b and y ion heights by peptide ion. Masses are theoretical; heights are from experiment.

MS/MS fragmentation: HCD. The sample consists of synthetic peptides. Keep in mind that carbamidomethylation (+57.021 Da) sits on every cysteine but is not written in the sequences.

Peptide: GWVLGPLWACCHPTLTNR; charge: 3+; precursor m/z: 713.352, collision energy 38
[175.119,8.0] y1
[244.108,100.0] b2
[289.162,4.0] y2
[343.176,18.0] b3
[390.210,7.0] y3
[419.730,2.0] y7++
[503.294,5.0] y4
[579.761,5.0] y9++
[604.341,5.0] y5
[615.279,8.0] y10++
[701.394,52.0] y6
[708.319,11.0] y11++
[764.861,2.0] y12++
[813.387,4.0] y13++
[838.453,14.0] y7
[841.898,4.0] y14++
[998.484,10.0] y8
[1158.514,13.0] y9
[1229.551,20.0] y10
[1415.631,6.0] y11

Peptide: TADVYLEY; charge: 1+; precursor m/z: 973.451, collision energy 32
[173.092,11.0] b2
[182.081,3.0] y1
[288.119,100.0] b3
[311.124,5.0] y2
[387.187,39.0] b4
[424.208,2.0] y3
[550.251,19.0] b5
[663.335,5.0] b6

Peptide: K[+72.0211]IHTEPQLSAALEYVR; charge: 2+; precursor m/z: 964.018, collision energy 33
[175.119,12.0] y1
[274.187,1.9] y2
[314.207,5.2] b2
[437.251,7.7] y3
[451.266,31.9] b3
[552.314,15.9] b4
[566.293,2.8] y4
[623.843,1.3] y11++
[679.377,2.9] y5
[681.357,16.2] b5
[750.414,3.6] y6
[807.418,19.4] y14++
[821.452,4.4] y7
[906.468,1.7] b7
[908.484,11.4] y8
[1019.552,1.3] b8
[1021.568,7.0] y9
[1149.626,4.3] y10
[1246.679,100.0] y11
[1248.658,21.1] b11
[1375.722,24.0] y12
[1476.769,34.5] y13
[1490.785,1.8] b13
[1613.828,7.7] y14

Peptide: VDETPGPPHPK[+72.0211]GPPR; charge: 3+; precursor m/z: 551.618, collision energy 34
[175.119,100.0] y1
[215.103,23.0] b2
[272.172,20.4] y2
[344.145,15.6] b3
[362.211,8.2] y6++
[369.224,25.9] y3
[426.246,7.4] y4
[430.741,8.6] y7++
[527.793,27.7] y9++
[556.304,21.1] y10++
[604.830,44.9] y11++
[723.415,20.6] y6
[860.474,20.0] y7
[957.526,13.5] y8
[1111.601,6.5] y10

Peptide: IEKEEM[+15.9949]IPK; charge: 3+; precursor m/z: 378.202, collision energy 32
[147.113,20.0] y1
[243.134,3.0] b2
[244.166,100.0] y2
[357.250,8.0] y3
[445.736,8.0] y7++
[500.271,2.0] b4
[504.285,5.0] y4
[510.258,3.0] y8++
[633.328,8.0] y5
[762.370,22.0] y6
[776.349,3.0] b6

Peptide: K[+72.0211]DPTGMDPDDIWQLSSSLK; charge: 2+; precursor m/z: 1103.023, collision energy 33
[147.113,8.7] y1
[260.197,5.5] y2
[316.150,39.7] b2
[347.229,9.5] y3
[413.203,12.6] b3
[434.261,12.7] y4
[514.251,6.2] b4
[521.293,36.0] y5
[571.272,6.1] b5
[634.377,29.1] y6
[694.856,7.3] y12++
[702.313,13.9] b6
[762.436,21.2] y7
[817.340,6.9] b7
[945.451,19.2] y17++
[948.515,41.3] y8
[1061.599,17.3] y9
[1176.626,13.1] y10
[1257.530,5.9] b11
[1291.653,7.2] y11
[1388.706,100.0] y12
[1503.733,24.5] y13
[1634.773,6.7] y14
[1691.795,17.7] y15
[1792.842,3.9] y16
[1889.895,5.8] y17

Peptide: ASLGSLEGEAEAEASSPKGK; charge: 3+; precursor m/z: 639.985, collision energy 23
[159.076,8.0] b2
[272.160,2.0] b3
[329.182,4.0] b4
[416.214,2.0] b5
[429.282,2.0] y4
[437.735,1.0] y9++
[516.314,1.0] y5
[529.298,2.0] b6
[537.775,2.0] y11++
[602.296,2.0] y12++
[603.346,3.0] y6
[630.807,22.0] y13++
[658.341,2.0] b7
[674.383,4.0] y7
[695.328,25.0] y14++
[751.870,22.0] y15++
[795.386,27.0] y16++
[803.426,3.0] y8
[823.897,100.0] y17++
[874.463,2.0] y9
[880.439,29.0] y18++
[915.442,2.0] b10
[923.955,5.0] y19++
[1003.505,1.0] y10

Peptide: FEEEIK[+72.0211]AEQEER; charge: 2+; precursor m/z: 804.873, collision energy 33
[175.119,27.1] y1
[277.118,44.6] b2
[304.162,15.2] y2
[406.161,18.4] b3
[433.204,7.0] y3
[481.233,3.8] y7++
[535.203,21.3] b4
[561.263,21.7] y4
[648.288,3.2] b5
[690.305,30.2] y5
[761.342,79.0] y6
[961.458,100.0] y7
[1074.543,46.7] y8
[1203.585,35.4] y9
[1332.628,35.8] y10

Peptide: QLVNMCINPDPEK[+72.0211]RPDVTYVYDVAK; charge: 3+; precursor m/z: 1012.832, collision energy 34
[147.113,26.4] y1
[218.150,48.6] y2
[242.150,63.1] b2
[317.218,38.2] y3
[341.218,35.2] b3
[429.224,6.8] y7++
[432.245,34.4] y4
[455.261,10.5] b4
[586.302,12.6] b5
[595.309,32.3] y5
[694.377,13.3] y6
[813.430,12.4] y13++
[926.478,100.0] y15++
[983.991,9.7] y16++
[1032.518,52.5] y17++
[1057.556,13.3] y9
[1089.539,28.2] y18++
[1146.081,11.4] y19++
[1425.737,12.0] y12
[1851.949,19.2] y15

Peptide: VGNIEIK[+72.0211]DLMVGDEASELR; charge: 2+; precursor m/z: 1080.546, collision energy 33
[157.097,5.1] b2
[175.119,22.6] y1
[271.140,56.3] b3
[288.203,22.3] y2
[384.224,12.3] b4
[417.246,3.6] y3
[504.278,8.5] y4
[513.267,21.2] b5
[575.315,18.7] y5
[626.351,7.8] b6
[704.357,51.9] y6
[819.384,14.0] y7
[826.467,3.4] b7
[876.406,96.5] y8
[941.494,8.6] b8
[975.474,54.0] y9
[1054.578,5.4] b9
[1106.515,74.2] y10
[1219.599,60.9] y11
[1334.626,85.1] y12
[1534.742,100.0] y13
[1647.826,47.0] y14
[1776.868,32.7] y15

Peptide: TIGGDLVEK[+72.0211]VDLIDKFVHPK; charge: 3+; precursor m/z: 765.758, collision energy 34
[147.113,67.4] y1
[215.139,24.8] b2
[244.166,5.9] y2
[272.160,24.3] b3
[329.182,100.0] b4
[444.209,85.2] b5
[785.404,7.4] b8
[820.456,15.4] y13++
[870.483,18.3] y7
[926.533,8.3] y15++
[983.567,31.7] y8
[1012.557,34.0] y17++
[1026.554,16.5] b18++
[1096.651,14.4] y9
[1510.863,10.3] y12
[1639.905,6.6] y13

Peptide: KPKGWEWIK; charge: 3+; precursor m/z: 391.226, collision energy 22
[147.113,9.0] y1
[226.155,6.0] b2
[260.197,2.0] y2
[446.276,6.0] y3
[456.740,4.0] b7++
[473.761,4.0] y7++
[513.282,5.0] b8++
[522.287,100.0] y8++
[575.319,4.0] y4
[818.420,9.0] y6
[912.473,2.0] b7
[946.515,1.0] y7